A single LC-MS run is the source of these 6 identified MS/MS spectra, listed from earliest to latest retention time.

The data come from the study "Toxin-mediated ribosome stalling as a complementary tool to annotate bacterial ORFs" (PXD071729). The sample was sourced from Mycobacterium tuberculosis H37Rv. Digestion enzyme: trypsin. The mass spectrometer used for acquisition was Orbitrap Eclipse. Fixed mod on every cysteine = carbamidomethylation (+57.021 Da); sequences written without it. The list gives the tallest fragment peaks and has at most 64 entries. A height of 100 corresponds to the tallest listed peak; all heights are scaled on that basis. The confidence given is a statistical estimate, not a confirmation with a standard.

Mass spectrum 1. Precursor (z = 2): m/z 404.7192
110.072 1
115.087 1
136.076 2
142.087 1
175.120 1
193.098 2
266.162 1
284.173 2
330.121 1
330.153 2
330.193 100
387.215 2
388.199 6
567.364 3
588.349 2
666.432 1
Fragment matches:
- y1, 175.120
- y5^2+, 266.162
- y6, 588.349
- a2, 193.098
- imm(Y), 136.076
ID: GYGTAALR, probability 90%
Theoretical neutral mass: 807.4239 Da | Error: -0.1 ppm | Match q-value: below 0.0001 | Protein's organism: Mycobacterium tuberculosis

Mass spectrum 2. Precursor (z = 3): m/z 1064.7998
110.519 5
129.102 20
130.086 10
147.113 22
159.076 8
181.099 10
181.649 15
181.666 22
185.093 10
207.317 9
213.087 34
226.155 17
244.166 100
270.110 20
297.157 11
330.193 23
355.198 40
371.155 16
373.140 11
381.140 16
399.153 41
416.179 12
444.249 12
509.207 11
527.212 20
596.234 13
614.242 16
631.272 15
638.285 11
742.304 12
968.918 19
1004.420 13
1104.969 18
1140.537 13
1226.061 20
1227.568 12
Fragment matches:
- y1, 147.113
- y2, 244.166
- y4, 444.249
- y12, 1140.537
- y24^2+, 1226.061
- b2, 213.087
- b3, 270.110
- b4, 399.153
- b5, 527.212
- b6, 614.242
- b7, 742.304
- y1-18, 129.102
- y1-17, 130.086
- y2-18, 226.155
- y3-18, 355.198
- b4-18, 381.140
- b5-18, 509.207
- b6-18, 596.234
- a2, 185.093
- a4, 371.155
- int. PAQ, 297.157
- int. QED, 373.140
- int. PPAQED, 638.285
ID: PDGEQSQPPAQEDAEDDSRPDAAEAAAAEPK, probability 90%
Theoretical neutral mass: 3191.3763 Da | Error: +0.4 ppm | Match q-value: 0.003 | Protein's organism: Mycobacterium tuberculosis

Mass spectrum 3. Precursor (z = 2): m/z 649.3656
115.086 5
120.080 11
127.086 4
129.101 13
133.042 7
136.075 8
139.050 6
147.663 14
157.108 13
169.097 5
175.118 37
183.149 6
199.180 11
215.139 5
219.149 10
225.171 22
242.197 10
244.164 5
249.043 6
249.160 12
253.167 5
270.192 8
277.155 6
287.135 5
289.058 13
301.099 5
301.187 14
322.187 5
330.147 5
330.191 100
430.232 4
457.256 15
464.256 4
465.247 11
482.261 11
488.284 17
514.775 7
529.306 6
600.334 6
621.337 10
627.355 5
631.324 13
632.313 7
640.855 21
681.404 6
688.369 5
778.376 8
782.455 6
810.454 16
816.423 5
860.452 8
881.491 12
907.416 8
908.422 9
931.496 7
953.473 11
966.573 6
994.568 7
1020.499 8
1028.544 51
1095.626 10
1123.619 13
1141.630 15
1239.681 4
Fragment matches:
- y1, 175.118
- y4, 488.284
- y6, 688.369
- y8, 860.452
- y9, 931.496
- y10, 1028.544
- y10^2+, 514.775
- y11, 1141.630
- b2, 270.192
- b7, 681.404
- b8, 810.454
- b9, 881.491
- b10, 994.568
- b11, 1123.619
- y1-18, 157.108
- y2-17, 287.135
- b2-17, 253.167
- a2, 242.197
- a8, 782.455
- a10, 966.573
- a11, 1095.626
- parent-17^2+, 640.855
ID: RIPAATAEALER, probability 99%
Theoretical neutral mass: 1296.7150 Da | Error: +1.3 ppm | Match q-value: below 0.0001 | Protein's organism: Mycobacterium tuberculosis

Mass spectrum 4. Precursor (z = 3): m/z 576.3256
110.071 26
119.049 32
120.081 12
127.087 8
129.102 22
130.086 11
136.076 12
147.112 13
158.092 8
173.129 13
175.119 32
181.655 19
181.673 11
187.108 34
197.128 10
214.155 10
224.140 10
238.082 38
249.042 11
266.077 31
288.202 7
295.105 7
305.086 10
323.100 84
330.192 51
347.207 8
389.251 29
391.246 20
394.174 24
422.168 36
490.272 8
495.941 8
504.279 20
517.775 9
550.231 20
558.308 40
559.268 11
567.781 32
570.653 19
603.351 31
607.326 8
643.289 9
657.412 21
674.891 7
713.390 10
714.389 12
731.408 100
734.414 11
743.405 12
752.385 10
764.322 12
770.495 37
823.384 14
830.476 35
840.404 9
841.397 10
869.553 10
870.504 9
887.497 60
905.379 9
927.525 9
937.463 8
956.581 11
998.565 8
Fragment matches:
- y1, 147.112
- y6, 657.412
- y7, 770.495
- y8, 869.553
- y9, 956.581
- y13^2+, 674.891
- y14^2+, 743.405
- y14^3+, 495.941
- y1-18, 129.102
- y1-17, 130.086
- y14-18^2+, 734.414
- b2-18, 224.140
- b8-18, 840.404
- b8-17, 841.397
- a2, 214.155
- parent-17^3+, 570.653
- imm(H), 110.071
- imm(Y), 136.076
ID: QLHTYGASVLSRPVAK, probability 90%
Theoretical neutral mass: 1725.9526 Da | Error: +1.4 ppm | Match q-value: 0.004 | Protein's organism: Mycobacterium tuberculosis

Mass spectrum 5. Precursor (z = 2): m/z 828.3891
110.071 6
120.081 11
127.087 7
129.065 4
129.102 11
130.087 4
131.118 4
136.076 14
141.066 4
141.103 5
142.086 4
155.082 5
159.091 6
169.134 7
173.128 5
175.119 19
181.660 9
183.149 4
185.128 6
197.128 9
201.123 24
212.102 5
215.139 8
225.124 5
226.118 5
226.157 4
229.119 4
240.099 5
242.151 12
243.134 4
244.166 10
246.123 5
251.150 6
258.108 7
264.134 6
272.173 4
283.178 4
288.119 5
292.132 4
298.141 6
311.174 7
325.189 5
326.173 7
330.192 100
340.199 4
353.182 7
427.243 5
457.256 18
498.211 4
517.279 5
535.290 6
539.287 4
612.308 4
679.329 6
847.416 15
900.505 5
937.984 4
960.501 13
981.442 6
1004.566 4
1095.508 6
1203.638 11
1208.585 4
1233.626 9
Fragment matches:
- y1, 175.119
- y7, 847.416
- y8, 960.501
- b2, 292.132
- a2, 264.134
- imm(Y), 136.076
- imm(W), 159.091
ID: QYMSWISLEDEVR, probability 90%
Theoretical neutral mass: 1654.7661 Da | Error: -1.5 ppm | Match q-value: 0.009 | Protein's organism: Mycobacterium tuberculosis

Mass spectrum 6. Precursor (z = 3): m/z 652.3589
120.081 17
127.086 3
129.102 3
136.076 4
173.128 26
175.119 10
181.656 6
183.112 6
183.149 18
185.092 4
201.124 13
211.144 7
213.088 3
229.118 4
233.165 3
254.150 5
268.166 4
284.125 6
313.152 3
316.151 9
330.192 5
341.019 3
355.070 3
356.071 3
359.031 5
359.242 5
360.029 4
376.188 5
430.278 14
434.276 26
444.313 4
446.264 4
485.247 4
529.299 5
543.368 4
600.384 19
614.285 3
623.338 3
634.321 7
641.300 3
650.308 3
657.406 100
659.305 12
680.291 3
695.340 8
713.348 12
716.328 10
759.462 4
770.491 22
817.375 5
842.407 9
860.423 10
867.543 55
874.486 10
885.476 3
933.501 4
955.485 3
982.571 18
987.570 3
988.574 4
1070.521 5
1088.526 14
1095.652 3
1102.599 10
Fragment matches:
- y1, 175.119
- y3, 359.242
- y4, 430.278
- y5, 543.368
- y6, 600.384
- y7, 657.406
- y8, 770.491
- y9, 867.543
- y9^2+, 434.276
- y10, 982.571
- y11, 1095.652
- b2, 201.124
- b8, 713.348
- b9, 860.423
- b11, 1088.526
- b2-18, 183.112
- b3-18, 254.150
- b8-18, 695.340
- b9-18, 842.407
- b10-18, 955.485
- b11-18, 1070.521
- a2, 173.128
- int. PL-28, 183.149
- int. DP-28, 185.092
- int. PL, 211.144
- int. DP, 213.088
- int. LD, 229.118
- int. PLG, 268.166
- int. PGE, 284.125
- int. TGPG, 313.152
- int. FLD, 376.188
- int. PGEFLD, 659.305
- imm(F), 120.081
ID: VTATGPGEFLDPLGGLAALR, probability 99%
Theoretical neutral mass: 1954.0524 Da | Error: +1.3 ppm | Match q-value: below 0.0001 | Protein's organism: Mycobacterium tuberculosis